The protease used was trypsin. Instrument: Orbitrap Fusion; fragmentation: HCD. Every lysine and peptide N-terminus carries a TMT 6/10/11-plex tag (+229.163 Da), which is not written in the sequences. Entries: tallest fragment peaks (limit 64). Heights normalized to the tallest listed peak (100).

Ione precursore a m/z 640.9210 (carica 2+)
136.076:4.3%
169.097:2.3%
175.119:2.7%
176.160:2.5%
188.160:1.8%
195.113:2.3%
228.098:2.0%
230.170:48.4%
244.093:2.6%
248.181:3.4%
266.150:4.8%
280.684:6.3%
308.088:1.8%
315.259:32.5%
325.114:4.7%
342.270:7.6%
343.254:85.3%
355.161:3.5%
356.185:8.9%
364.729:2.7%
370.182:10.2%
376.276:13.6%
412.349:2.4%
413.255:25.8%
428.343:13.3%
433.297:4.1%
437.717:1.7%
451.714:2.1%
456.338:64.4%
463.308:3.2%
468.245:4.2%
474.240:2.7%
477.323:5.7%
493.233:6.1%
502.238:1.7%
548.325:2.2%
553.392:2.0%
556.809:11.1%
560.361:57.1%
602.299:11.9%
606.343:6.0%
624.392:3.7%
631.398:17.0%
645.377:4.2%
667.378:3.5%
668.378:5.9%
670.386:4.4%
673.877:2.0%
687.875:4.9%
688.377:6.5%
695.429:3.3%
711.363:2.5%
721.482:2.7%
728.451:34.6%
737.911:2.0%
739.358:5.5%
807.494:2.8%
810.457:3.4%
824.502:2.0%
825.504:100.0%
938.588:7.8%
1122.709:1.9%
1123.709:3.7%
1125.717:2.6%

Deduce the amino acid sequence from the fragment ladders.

The precursor ion (m/z 640.9210, charge 2+) has a neutral mass of 1279.827 Da.

y series from the C-terminal end, starting value H2O + H+ (19.018):
y1 376.276: +357.258 = K(+229.16)
y2 463.308: +87.032 = S
y3 560.361: +97.053 = P
y4 631.398: +71.037 = A
y5 728.451: +97.053 = P
y6 825.504: +97.053 = P
y7 938.588: +113.084 = L/I
Step from the final y ion to the whole peptide (MH+): 342.25 = L/I with the terminal +229.16

b series read N-terminus first; origin at a proton (1.007):
b1 343.254: +342.247 = L/I with the terminal +229.16
b2 456.338: +113.084 = L/I
b3 553.392: +97.054 = P
b5 721.482: +168.090 = a gap that could be A + P
How far from the last b ion to MH+ minus water? 541.34 = residues left unassigned

Match: IIPPAPSK, calculated mass 1279.827 Da. The masses do not tell L from I, so that choice is not read from the ladders.

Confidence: almost certain
Identified fragments:
m/z 376.276: y1
m/z 463.308: y2
m/z 560.361: y3
m/z 631.398: y4
m/z 728.451: y5
m/z 364.729: y5++
m/z 825.504: y6
m/z 413.255: y6++
m/z 938.588: y7
m/z 343.254: b1
m/z 456.338: b2
m/z 553.392: b3
m/z 721.482: b5
m/z 807.494: y6-H2O
m/z 315.259: a1
m/z 428.343: a2
m/z 169.097: int. PA
m/z 195.113: int. PP
m/z 266.150: int. PPA
m/z 230.170: whole tag